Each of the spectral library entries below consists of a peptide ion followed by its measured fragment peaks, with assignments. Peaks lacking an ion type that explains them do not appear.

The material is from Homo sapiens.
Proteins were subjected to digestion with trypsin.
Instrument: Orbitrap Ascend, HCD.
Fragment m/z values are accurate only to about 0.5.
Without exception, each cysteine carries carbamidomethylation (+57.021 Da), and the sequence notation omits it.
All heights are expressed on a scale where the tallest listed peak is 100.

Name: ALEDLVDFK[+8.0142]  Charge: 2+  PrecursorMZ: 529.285
873.5/100.0 = y7|855.5/20.6 = y7-H2O|756.4/37.2 = b7|744.5/53.9 = y6|641.4/24.4 = b6|629.4/32.7 = y5|613.3/10.9 = a6|520.3/16.4 = precursor-H2O++|
516.3/24.6 = y4|417.2/38.5 = y3|411.1/13.1 = b4-H2O|302.2/37.9 = y2|284.2/19.9 = y2-H2O|185.1/29.6 = b2|157.1/76.9 = a2|137.1/21.6 = y1-H2O|
120.1/18.0 = Imm-F
Certainty: 99%

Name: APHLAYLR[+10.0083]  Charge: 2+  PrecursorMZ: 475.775
782.5/44.9 = y6|645.4/100.0 = y5|532.3/91.1 = y4|461.2/8.9 = y3|440.2/24.8 = y7++|391.7/91.8 = y6++|306.1/11.3 = b3|288.1/11.5 = b3-H2O|
185.1/98.2 = y1|167.1/15.3 = y1-H2O|141.1/10.3 = a2|136.0/13.8 = Imm-Y|110.2/12.5 = Imm-H
Certainty: 99%

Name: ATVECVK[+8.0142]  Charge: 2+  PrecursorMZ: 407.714
642.4/68.2 = y5|543.3/84.1 = y4|414.2/42.9 = y3|401.2/61.4 = b4|254.2/27.2 = y2|173.1/100.0 = b2|155.1/54.7 = y1|145.1/25.0 = a2
Certainty: 99%

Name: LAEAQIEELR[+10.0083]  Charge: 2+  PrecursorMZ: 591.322
1068.6/78.3 = y9|997.5/92.5 = y8|979.5/17.9 = b9-H2O or y8-H2O|868.5/97.9 = y7|797.5/64.3 = y6|779.5/11.3 = y6-H2O|669.4/100.0 = y5|556.3/54.2 = y4|
538.4/11.0 = y4-H2O|495.2/50.2 = b5-H2O|427.2/23.1 = y3|385.3/10.8 = b4|314.2/24.1 = b3|298.3/28.6 = y2|185.1/61.5 = y1 or b2|157.1/37.9 = a2
Certainty: 99%